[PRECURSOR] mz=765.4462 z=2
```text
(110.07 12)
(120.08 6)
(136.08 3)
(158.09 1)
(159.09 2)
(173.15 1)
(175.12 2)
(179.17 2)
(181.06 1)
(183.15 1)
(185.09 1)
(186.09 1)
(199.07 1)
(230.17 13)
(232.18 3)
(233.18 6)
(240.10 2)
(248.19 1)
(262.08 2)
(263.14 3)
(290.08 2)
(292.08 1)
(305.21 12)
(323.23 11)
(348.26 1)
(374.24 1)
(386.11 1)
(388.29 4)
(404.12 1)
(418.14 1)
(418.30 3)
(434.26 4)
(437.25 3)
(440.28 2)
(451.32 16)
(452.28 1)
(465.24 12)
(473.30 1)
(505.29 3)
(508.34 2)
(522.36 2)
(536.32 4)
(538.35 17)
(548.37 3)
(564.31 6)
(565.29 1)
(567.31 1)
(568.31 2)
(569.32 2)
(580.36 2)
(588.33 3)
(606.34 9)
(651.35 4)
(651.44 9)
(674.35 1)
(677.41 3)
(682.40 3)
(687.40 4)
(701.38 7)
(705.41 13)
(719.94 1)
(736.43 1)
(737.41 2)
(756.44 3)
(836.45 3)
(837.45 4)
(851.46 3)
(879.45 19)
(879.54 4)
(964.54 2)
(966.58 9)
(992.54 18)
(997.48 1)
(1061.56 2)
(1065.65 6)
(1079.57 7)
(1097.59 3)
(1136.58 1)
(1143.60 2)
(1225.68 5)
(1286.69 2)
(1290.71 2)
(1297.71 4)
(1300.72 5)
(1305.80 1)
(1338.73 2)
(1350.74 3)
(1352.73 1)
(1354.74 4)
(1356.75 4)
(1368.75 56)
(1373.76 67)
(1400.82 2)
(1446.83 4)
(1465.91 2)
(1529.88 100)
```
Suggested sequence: (tmtpro)-C(cam)VSDLLSK(tmtpro) [high, 99%]
Mods: a TMTpro tag on the N-terminus, carbamidomethylation on C1 and a TMTpro tag on K8
Chemical formula: C54[13C]14H118N12[15N]4O20S
Error: -0.1 ppm
Protein match: Pleckstrin homology domain-containing family F member 2 (Plekhf2, B1WBV4)
Taxon: Rattus norvegicus
Order not fixed by the main ion series: D4-L5
Fragment assignments:
| m/z | ion |
|---|---|
| 305.21 | tag ion |
| 437.25 | a1 |
| 451.32 | y1 |
| 465.24 | b1 |
| 536.32 | a2 |
| 538.35 | y2 |
| 564.31 | b2 |
| 651.35 | b3 |
| 651.44 | y3 |
| 756.44 | p-H2O^2 |
| 851.46 | a5 |
| 879.45 | b5 |
| 879.54 | y5 |
| 964.54 | a6 |
| 966.58 | y6 |
| 992.54 | b6 |
| 1061.56 | b7-H2O |
| 1065.65 | y7 |
| 1079.57 | b7 |
| 1529.88 | p |

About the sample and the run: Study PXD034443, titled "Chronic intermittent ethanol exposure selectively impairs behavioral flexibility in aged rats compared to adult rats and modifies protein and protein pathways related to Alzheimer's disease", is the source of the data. Sample origin: Rattus norvegicus. The protease used was trypsin. Run on Q Exactive HF.